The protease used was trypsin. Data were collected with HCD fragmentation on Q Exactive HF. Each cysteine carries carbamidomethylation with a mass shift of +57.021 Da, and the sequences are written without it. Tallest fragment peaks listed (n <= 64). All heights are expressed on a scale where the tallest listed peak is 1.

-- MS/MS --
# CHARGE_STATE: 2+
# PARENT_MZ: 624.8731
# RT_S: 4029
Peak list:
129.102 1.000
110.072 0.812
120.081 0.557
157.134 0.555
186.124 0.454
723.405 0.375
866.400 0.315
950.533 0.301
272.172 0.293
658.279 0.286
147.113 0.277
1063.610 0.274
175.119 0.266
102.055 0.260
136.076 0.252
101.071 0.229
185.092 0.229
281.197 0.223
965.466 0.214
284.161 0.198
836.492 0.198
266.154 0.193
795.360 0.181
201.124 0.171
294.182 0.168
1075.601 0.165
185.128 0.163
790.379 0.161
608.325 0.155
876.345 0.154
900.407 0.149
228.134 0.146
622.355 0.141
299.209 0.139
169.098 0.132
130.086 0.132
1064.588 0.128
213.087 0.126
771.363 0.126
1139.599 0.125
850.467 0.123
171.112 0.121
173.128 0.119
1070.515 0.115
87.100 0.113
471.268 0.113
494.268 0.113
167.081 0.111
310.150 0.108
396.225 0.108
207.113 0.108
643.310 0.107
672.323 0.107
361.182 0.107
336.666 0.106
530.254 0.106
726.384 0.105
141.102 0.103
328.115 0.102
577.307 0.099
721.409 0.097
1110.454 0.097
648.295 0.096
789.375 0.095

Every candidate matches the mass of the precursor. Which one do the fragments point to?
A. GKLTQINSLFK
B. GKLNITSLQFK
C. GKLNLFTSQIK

Result: B, GKLNITSLQFK.

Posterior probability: 99%
Labelled peaks:
- 147.113: y(1)
- 294.182: y(2)
- 622.355: y(5)
- 723.405: y(6)
- 836.492: y(7)
- 950.533: y(8)
- 1063.610: y(9)
- 186.124: b(2)
- 299.209: b(3)
- 129.102: y(1)-H2O
- 130.086: y(1)-NH3
- 169.098: b(2)-NH3
- 281.197: b(3)-H2O
- 396.225: b(4)-NH3
- 101.071: imm. Q
- 120.081: imm. F